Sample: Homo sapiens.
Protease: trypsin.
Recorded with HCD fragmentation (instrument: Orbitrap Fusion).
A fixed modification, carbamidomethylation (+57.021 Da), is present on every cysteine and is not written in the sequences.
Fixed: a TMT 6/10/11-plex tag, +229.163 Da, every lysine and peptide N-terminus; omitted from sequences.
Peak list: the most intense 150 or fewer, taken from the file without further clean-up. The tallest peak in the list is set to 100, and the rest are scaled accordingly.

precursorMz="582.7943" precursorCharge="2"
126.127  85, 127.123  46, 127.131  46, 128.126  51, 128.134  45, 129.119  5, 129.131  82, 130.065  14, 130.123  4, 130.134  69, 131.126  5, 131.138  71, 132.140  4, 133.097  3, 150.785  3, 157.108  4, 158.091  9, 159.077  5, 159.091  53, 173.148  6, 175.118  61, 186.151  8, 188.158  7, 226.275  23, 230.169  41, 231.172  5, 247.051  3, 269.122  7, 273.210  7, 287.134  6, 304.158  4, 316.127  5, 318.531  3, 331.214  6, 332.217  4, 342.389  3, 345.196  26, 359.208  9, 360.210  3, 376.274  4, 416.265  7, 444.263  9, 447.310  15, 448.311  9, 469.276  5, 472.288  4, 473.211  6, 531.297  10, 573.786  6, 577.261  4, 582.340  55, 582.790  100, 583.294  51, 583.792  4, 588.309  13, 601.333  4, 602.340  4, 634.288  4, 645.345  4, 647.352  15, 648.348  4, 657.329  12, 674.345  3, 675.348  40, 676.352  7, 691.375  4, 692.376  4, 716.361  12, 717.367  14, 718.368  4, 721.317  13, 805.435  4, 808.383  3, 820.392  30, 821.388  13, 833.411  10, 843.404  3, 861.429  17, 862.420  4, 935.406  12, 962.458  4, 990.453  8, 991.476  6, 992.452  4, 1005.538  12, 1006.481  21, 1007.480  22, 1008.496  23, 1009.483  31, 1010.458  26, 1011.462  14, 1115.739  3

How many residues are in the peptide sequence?
Peptide length = 8 residues.

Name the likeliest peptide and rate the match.
1) DVSGSWER (secure)

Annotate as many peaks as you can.
y1+ = 175.118, y2+ = 304.158, y5+ = 634.288, y6+ = 721.317, y7+ = 820.392, b1+ = 345.196, b2+ = 444.263, b3+ = 531.297, b4+ = 588.309, b5+ = 675.348, b6+ = 861.429, y1-H2O+ = 157.108, y1-NH3+ = 158.091, y2-NH3+ = 287.134, y3-NH3+ = 473.211, b5-H2O+ = 657.329, b6-H2O+ = 843.404, a2+ = 416.265, a5+ = 647.352, parent-H2O++ = 573.786, parent++ = 582.790, WE internal = 316.127, immonium W = 159.091, whole tag = 230.169, reporter = 126.127, reporter = 127.123, reporter = 127.131, reporter = 128.126, reporter = 128.134, reporter = 129.131, reporter = 130.134, reporter = 131.138, reporter M+1 = 132.140, whole tag M+1 = 231.172, parent++ M+1 = 583.294, parent++ M+2 = 583.792, b5+ M+1 = 676.352

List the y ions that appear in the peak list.
y1, y2, y5, y6 and y7.

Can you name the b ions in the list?
b1, b2, b3, b4, b5 and b6.

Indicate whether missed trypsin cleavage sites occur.
Zero.